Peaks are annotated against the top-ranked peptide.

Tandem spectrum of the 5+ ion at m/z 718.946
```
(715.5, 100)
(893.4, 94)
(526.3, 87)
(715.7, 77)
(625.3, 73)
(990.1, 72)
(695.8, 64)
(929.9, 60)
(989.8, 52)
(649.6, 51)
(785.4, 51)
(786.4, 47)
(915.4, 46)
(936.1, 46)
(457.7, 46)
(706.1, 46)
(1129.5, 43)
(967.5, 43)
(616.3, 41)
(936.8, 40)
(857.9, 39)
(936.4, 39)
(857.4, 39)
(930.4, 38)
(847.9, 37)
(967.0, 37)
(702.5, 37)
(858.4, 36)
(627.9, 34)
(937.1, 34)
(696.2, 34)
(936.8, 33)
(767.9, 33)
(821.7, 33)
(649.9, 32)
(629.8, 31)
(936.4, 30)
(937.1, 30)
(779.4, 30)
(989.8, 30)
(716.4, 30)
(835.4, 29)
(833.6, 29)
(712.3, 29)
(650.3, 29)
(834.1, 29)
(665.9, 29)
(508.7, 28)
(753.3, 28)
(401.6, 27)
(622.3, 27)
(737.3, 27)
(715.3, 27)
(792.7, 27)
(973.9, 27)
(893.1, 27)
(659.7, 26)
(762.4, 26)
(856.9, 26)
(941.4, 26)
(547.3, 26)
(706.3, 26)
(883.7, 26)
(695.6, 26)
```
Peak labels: 401.6 -> b7^2, 508.7 -> b9^2, 526.3 -> y4, 625.3 -> y5, 649.6 -> y15^3, 715.5 -> parent-H2O^5, 785.4 -> y6, 893.1 -> y22^3 or b23^3, 915.4 -> b8, 973.9 -> y15^2, 989.8 -> b25^3, 1129.5 -> b10
Peptide candidates:
#1 SDEQERGITIKSTSISM[Oxidation]YYRVSEEC[Carbamidomethyl]VEHLK (90%)
Bonds covered: 8 of 29; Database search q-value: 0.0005; Protein match: Elongation factor 2 (EF2, Q9M655); Neutral mass: 3589.694 Da

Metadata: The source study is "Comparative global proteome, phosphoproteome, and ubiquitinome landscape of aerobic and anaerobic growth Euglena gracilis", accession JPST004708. The sample comes from Euglena gracilis. The proteins had been digested by trypsin. Expect fragment mass errors of up to 0.5 m/z.